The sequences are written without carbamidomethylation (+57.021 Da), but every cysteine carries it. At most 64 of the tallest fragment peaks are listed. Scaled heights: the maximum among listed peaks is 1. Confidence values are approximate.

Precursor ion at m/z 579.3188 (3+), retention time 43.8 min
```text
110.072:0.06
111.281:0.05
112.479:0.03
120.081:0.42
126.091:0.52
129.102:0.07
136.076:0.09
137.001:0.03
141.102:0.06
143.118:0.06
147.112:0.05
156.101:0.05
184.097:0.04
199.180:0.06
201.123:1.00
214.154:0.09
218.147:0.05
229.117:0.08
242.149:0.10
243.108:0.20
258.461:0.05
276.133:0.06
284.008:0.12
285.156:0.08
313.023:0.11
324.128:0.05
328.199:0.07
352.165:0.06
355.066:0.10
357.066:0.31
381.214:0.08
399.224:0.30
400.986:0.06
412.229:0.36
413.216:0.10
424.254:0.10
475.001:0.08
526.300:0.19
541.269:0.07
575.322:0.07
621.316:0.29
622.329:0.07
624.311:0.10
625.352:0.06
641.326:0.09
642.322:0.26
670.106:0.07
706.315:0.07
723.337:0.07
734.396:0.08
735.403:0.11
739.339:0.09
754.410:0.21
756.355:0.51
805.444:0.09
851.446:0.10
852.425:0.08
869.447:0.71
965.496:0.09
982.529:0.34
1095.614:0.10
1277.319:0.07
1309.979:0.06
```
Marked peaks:
y1 +K: 147.112
y2 +A: 218.147
y4 +GH: 412.229
y5 +E: 541.269
y6 +T: 642.322
y7 +N: 756.355
y8 +L: 869.447
y9 +L: 982.529
y10 +I: 1095.614
b3 +(ac)-DIK: 399.224
b6 +AGN: 641.326
b7 +I: 754.410
y1-H2O: 129.102
y2-NH3: 201.123
y7-NH3: 739.339
y8-H2O: 851.446
y8-NH3: 852.425
y9-NH3: 965.496
b3-H2O: 381.214
internal AGN: 243.108
internal GNI: 285.156
internal EGH: 324.128
imm. H: 110.072
Proposed peptide: (ac)-DIKAGNILLNTEGHAK [0.90]
Theoretical neutral mass: 1734.9264 Da
Intensity explained: 54%
Backbone bonds with an ion: 10 of 15
Order taken from the database: D1-K3, A4-N6, G13-H14

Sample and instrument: The sample derives from Homo sapiens. Cleavage enzyme: trypsin. The spectra were recorded with HCD fragmentation.